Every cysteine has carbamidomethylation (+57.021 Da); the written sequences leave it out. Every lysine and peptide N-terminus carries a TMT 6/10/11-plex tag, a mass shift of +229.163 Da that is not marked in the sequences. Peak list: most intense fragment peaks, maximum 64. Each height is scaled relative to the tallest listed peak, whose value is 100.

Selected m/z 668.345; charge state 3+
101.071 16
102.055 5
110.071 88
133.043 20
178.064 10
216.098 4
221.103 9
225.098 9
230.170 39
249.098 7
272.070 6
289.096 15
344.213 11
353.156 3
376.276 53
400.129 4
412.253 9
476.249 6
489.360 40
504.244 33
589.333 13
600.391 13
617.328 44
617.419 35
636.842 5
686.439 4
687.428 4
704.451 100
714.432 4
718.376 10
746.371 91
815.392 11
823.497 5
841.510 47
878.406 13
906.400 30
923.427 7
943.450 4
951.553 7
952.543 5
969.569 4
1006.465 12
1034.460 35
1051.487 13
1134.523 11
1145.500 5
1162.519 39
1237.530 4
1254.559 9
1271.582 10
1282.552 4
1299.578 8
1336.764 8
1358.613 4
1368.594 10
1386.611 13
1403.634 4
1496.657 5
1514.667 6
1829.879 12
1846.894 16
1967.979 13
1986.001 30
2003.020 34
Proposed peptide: NCLECQQHSQLK (0.99)
Modified residues: only the fixed ones; Elemental formula: C77[13C]8H141N23[15N]2O26S2; Calculated mass: 2002.0130 Da; Share of listed intensity explained: 85%; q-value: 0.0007; Protein: Lipopolysaccharide-responsive and beige-like anchor protein (LRBA, P50851); Protein positions: 1454-1465; Organism: Homo sapiens; Measured neutral mass: 2002.013 Da; Residues whose order the peaks leave open: none
Peak annotations: 704.451 y(4), 746.371 b(4), 110.071 immonium H, 376.276 y(1), 841.510 y(5), 617.328 b(3), 489.360 y(2), 1162.519 b(7), 230.170 intact tag, 617.419 y(3), 1034.460 b(6), 2003.020 p, 504.244 b(2), 906.400 b(5), 133.043 immonium C(cam), 101.071 immonium Q, 289.096 internal-CQ, 600.391 y(3)-NH3, 589.333 a(3), 878.406 a(5), 1386.611 b(9), 1006.465 a(6), 344.213 b(1), 1134.523 a(7), 1368.594 b(9)-H2O, 1271.582 a(8), 718.376 a(4), 225.098 internal-HS, 412.253 y(5)-H2O^2, 1299.578 b(8), 951.553 y(6)-H2O, 476.249 a(2), 1514.667 b(10), 952.543 y(6)-NH3, 1496.657 b(10)-H2O, 102.055 immonium E, 1145.500 b(7)-NH3, 823.497 y(5)-H2O, 1282.552 b(8)-NH3, 686.439 y(4)-H2O, 1358.613 a(9), 687.428 y(4)-NH3, 969.569 y(6), 216.098 internal-SQ, 353.156 internal-QHS

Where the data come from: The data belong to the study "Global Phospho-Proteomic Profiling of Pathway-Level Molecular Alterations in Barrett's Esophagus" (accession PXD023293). This sample is of Homo sapiens origin. Protease for the digest: trypsin. Spectra from Q Exactive HF-X. Peaks come from MaxQuant's processed lists, in which most multiply charged fragments are given as 1+.